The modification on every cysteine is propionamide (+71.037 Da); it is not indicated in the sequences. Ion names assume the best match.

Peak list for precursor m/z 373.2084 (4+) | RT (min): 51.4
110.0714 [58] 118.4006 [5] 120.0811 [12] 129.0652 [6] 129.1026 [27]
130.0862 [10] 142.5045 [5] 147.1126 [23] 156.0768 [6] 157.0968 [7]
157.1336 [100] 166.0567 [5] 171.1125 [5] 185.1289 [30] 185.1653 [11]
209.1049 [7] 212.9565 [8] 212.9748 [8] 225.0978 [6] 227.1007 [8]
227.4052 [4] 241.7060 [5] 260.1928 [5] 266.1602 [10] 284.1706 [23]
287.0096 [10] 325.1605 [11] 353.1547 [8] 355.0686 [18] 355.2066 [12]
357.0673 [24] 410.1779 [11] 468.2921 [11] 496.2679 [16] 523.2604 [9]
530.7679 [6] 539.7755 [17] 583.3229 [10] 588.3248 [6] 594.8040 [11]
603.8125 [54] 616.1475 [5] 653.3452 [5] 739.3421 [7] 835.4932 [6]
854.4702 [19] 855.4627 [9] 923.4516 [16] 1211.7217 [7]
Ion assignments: 147.1126 [y1 +K]; 284.1706 [y2 +H]; 355.2066 [y3 +A]; 468.2921 [y4 +L]; 583.3229 [y5 +D]; 854.4702 [y8 +GIT]; 496.2679 [y9 2+ +H]; 539.7755 [y10 2+ +S]; 603.8125 [y12 2+ +GA]; 653.3452 [y13 2+ +V]; 185.1289 [b2 +AL]; 129.1026 [y1-H2O]; 130.0862 [y1-NH3]; 266.1602 [y2-H2O]; 594.8040 [y12-H2O 2+]; 157.1336 [a2]; 129.0652 [internal GA]; 157.0968 [internal VG]; 171.1125 [internal GI]; 225.0978 [internal SH]; 353.1547 [internal GASH]; 110.0714 [H immonium]
Ranked matches:
1) ALVGASHGITDLAHK (prob. 0.99)
PTMs: none
From protein: Methyltransferase like 27 (METTL27, A0A3Q1LLI2)
Residues: 12-26

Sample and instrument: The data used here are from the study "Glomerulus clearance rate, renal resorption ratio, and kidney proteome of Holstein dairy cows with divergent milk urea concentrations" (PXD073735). In terms of species, the sample is from Bos taurus. Conditions of this sample: strain: German Holstein; material: kidney cortex and medulla; medium: total mixed ration, 15% crude protein. Enzyme used for proteolysis: trypsin. Instrument: Q Exactive HF.